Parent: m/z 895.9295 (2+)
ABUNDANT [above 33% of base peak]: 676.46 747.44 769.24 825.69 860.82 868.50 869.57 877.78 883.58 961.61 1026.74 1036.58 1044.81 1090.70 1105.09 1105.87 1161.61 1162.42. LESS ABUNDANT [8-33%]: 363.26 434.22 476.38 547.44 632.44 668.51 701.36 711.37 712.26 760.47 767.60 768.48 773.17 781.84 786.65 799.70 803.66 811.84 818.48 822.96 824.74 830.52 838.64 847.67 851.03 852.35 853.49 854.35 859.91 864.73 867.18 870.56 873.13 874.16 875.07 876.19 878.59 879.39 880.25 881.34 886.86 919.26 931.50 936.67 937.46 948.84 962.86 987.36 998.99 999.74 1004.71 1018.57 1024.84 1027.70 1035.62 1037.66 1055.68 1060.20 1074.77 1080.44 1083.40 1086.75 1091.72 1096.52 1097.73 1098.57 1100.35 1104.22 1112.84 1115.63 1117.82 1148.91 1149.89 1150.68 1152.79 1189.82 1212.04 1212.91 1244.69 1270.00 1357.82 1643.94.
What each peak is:
434.22,y3 +TE[+57.0215]K
547.44,y4 +L
676.46,y5 +E
747.44,y6 +A
961.61,y8 +TL
1090.70,y9 +E
1189.82,y10 +V
838.64,y14 2+
701.36,b6
830.52,b7 +E
931.50,b8 +T
1115.63,b10 +LA
1244.69,b11 +E
1357.82,b12 +L
1091.72,y9 M+1
Ranking:
#1 DIDEEVETLAELTE[+57.0215]K (0.70)
Neutral mass: 1789.844 Da

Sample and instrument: The biological source of the sample is Bacillus subtilis subsp. subtilis str. 168. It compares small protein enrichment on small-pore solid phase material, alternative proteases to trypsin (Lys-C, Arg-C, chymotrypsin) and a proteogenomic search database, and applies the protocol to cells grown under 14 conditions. Cleaved with trypsin. Fragmentation method: CID. Fragments were measured at unit resolution, so match them within 0.5 m/z.